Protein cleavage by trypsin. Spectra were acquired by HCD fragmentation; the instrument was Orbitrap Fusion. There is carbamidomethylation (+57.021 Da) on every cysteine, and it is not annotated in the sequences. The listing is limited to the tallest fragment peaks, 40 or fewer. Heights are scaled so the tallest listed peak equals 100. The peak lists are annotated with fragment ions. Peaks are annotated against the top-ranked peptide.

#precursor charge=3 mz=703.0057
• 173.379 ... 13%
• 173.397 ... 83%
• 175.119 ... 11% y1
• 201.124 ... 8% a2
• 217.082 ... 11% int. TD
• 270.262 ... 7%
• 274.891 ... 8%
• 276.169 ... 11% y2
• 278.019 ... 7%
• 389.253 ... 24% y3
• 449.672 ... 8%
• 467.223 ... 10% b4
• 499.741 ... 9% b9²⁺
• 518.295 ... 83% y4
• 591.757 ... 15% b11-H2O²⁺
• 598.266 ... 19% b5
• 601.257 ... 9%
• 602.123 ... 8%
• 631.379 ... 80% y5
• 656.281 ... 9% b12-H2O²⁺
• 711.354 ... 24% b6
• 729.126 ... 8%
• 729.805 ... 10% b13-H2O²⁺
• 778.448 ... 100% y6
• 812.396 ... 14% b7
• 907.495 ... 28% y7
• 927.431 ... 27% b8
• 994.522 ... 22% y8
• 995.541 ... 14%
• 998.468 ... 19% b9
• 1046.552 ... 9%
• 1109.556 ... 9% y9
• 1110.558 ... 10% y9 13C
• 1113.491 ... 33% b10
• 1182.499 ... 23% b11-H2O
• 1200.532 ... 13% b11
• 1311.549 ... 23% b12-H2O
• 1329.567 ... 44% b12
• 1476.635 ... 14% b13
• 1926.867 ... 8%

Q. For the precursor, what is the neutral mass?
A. By the relation M = (m/z − 1.00728) × 3, M is 2105.995 Da.

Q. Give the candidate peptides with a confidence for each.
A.
1) DLTHMLTDADSEFLQ[+0.9840]ITR [very strong]

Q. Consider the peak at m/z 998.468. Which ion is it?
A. Peak m/z 998.468 -> b9: the first 9 residues (DLTHMLTDA), charge 1+.

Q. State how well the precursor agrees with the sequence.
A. m/z (calc) = 703.0053; error = +0.6 ppm.

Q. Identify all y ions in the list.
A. y1, y2, y3, y4, y5, y6, y7, y8 and y9.